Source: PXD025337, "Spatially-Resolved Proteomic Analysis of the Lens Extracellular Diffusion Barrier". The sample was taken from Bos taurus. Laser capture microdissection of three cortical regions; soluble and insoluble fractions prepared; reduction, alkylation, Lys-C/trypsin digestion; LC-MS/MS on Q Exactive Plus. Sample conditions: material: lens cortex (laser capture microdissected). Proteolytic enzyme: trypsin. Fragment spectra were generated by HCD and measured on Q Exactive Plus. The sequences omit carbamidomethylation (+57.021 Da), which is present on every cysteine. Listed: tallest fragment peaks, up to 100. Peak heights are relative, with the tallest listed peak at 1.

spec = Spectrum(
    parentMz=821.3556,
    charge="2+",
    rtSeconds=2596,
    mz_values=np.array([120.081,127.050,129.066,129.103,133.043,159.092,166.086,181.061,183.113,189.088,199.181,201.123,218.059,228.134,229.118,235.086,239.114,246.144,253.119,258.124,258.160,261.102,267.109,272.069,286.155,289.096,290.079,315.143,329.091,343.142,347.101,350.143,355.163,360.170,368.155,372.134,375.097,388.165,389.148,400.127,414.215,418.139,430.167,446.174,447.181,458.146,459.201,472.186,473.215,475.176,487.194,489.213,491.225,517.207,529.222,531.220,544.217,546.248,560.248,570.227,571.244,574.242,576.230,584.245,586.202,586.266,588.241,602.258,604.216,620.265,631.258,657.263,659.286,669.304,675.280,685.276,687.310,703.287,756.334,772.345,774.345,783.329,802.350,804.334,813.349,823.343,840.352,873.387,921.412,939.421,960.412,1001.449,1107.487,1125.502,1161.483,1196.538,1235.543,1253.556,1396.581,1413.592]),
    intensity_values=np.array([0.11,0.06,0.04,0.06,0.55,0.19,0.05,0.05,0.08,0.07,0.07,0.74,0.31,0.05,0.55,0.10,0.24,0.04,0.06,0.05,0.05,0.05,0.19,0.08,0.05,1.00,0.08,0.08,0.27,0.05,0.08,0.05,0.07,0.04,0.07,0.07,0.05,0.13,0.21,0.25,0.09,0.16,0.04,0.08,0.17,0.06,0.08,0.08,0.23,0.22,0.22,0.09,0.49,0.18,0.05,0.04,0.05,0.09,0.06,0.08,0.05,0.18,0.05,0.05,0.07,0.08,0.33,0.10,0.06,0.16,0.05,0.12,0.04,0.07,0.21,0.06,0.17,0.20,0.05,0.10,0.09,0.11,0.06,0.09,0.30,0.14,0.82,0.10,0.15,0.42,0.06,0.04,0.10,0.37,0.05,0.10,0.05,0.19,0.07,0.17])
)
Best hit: VECGAWVGYEHTSF
Confidence in the match: 99%
Other candidates: none close
Modified residues: only the fixed ones; Elemental formula: C74H100N18O23S; Theoretical neutral mass: 1640.6929 Da; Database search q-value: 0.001; Protein: Beta-crystallin A3 (CRYBA1, P11843); Position in protein: 68-81; Species: Bos taurus; Specificity: one end was not made by the enzyme; Order not shown by the fragments: V1-E2, H11-T12
Labelled peaks: 120.081 (imm(F)) | 129.066 (int(GA)) | 133.043 (imm(C(cam))) | 159.092 (imm(W)) | 166.086 (y1) | 189.088 (int(TS)) | 201.123 (a2) | 218.059 (int(CG)) | 229.118 (b2) | 239.114 (int(HT)) | 253.119 (y2) | 258.124 (int(AW)) | 258.160 (int(WV-CO)) | 267.109 (int(EH)) | 272.069 (int(EC-H2O)) | 286.155 (int(WV)) | 289.096 (int(CGA)) | 290.079 (int(EC)) | 315.143 (int(GAW)) | 329.091 (int(ECG-H2O)) | 347.101 (int(ECG)) | 350.143 (int(EHT-H2O)) | 368.155 (int(EHT)) | 389.148 (b3) | 414.215 (int(GAWV)) | 418.139 (int(ECGA)) | 446.174 (b4) | 473.215 (y4-H2O) | 475.176 (int(CGAW)) | 487.194 (int(GYEH)) | 489.213 (a5) | 491.225 (y4) | 517.207 (b5) | 531.220 (int(YEHT)) | 602.258 (y5-H2O) | 620.265 (y5) | 685.276 (b6-H2O) | 703.287 (b6) | 783.329 (y6) | 802.350 (b7) | 840.352 (y7) | 921.412 (y8-H2O) | 939.421 (y8) | 1107.487 (y9-H2O) | 1125.502 (y9) | 1196.538 (y10) | 1235.543 (y11-H2O) | 1253.556 (y11) | 1413.592 (y12)